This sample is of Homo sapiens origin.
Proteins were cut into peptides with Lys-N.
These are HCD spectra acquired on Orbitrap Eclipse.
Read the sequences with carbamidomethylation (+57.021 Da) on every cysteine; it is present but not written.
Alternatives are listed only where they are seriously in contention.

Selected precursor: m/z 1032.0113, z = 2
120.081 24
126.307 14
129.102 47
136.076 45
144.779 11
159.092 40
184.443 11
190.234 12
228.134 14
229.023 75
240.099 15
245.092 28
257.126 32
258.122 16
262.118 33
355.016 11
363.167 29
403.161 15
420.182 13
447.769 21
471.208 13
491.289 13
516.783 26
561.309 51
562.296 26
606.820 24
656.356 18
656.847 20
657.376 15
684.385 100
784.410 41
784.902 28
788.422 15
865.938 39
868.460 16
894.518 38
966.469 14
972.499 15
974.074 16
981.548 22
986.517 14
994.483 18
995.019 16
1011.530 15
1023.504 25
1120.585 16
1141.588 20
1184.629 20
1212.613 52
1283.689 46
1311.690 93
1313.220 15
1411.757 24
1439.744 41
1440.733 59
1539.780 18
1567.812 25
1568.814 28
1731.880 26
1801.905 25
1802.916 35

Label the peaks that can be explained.
684.39 → b(6)
1311.69 → b(12)
1212.61 → b(11)
1283.69 → a(12)
136.08 → imm Y
784.41 → b(14)²⁺
1439.74 → b(13)
159.09 → imm W
865.94 → b(15)²⁺
894.52 → b(8)
1802.92 → b(16) M+1
262.12 → y(2)
257.13 → QQ internal
363.17 → QYA internal
1568.81 → b(14) M+1
562.30 → b(10)-H2O²⁺
1567.81 → b(14)
1801.91 → b(16)
1023.50 → p-NH3²⁺
120.08 → imm F
606.82 → b(11)²⁺
1411.76 → a(13)
981.55 → b(9)
1184.63 → a(11)
1141.59 → b(10)
656.36 → b(12)²⁺
994.48 → b(17)²⁺
258.12 → AW internal
966.47 → y(17)-H2O²⁺
228.13 → VQ internal
491.29 → b(9)²⁺

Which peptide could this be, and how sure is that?
(+42.01)-AAPRVFPLSCAVQQYAWG - 99%